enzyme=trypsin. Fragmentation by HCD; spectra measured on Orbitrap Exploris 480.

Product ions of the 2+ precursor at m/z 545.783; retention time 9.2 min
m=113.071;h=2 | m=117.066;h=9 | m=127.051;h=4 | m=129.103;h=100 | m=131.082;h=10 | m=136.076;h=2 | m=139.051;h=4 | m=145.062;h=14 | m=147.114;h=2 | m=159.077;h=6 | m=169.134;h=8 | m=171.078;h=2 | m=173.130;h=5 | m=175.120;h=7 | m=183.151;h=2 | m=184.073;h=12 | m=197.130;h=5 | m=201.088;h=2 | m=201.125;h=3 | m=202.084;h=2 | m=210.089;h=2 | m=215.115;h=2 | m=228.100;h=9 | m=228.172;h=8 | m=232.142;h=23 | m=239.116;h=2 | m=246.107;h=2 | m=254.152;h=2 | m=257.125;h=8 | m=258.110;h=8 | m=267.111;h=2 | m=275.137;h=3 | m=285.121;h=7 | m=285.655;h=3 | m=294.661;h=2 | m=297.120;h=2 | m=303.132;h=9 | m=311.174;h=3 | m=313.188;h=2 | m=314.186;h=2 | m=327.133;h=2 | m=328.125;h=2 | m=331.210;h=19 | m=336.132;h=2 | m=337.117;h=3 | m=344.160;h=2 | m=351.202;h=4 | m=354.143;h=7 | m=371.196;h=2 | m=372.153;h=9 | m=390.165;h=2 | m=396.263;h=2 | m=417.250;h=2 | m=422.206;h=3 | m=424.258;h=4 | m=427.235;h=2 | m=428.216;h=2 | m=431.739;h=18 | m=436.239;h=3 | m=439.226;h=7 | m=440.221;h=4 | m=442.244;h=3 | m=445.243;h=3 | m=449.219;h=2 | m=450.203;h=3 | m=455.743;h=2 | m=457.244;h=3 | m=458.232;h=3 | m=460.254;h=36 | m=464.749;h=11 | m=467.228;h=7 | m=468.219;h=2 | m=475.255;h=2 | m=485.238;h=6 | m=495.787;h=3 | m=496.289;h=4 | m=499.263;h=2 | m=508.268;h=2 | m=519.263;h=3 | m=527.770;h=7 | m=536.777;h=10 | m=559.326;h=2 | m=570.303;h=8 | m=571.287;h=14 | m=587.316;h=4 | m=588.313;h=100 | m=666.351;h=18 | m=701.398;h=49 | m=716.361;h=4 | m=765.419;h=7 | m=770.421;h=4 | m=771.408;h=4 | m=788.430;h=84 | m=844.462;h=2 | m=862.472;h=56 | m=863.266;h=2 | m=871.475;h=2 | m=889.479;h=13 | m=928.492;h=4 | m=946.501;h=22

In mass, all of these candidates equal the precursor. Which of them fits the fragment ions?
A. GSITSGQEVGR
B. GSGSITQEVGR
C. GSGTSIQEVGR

Answer: C
Matched b and y ions by option: 8 for A, 11 for B and 16 for C.

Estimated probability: 99%
Interpreted peaks:
m/z 175.120: y1
m/z 232.142: y2
m/z 331.210: y3
m/z 460.254: y4
m/z 588.313: y5
m/z 294.661: y5²⁺
m/z 701.398: y6
m/z 351.202: y6²⁺
m/z 788.430: y7
m/z 889.479: y8
m/z 445.243: y8²⁺
m/z 946.501: y9
m/z 145.062: b2
m/z 202.084: b3
m/z 303.132: b4
m/z 390.165: b5
m/z 215.115: y2-NH3
m/z 314.186: y3-NH3
m/z 442.244: y4-H2O
m/z 570.303: y5-H2O
m/z 571.287: y5-NH3
m/z 285.655: y5-H2O²⁺
m/z 770.421: y7-H2O
m/z 771.408: y7-NH3
m/z 871.475: y8-H2O
m/z 436.239: y8-H2O²⁺
m/z 928.492: y9-H2O
m/z 464.749: y9-H2O²⁺
m/z 508.268: y10-H2O²⁺
m/z 127.051: b2-H2O
m/z 184.073: b3-H2O
m/z 285.121: b4-H2O
m/z 372.153: b5-H2O
m/z 485.238: b6-H2O
m/z 117.066: a2
m/z 275.137: a4
m/z 536.777: precursor-H2O²⁺
m/z 131.082: internal GT-CO
m/z 159.077: internal GT
m/z 173.130: internal SI-CO
m/z 201.125: internal SI
m/z 228.100: internal SGT-H2O
m/z 246.107: internal SGT
m/z 258.110: internal QE
m/z 371.196: internal IQE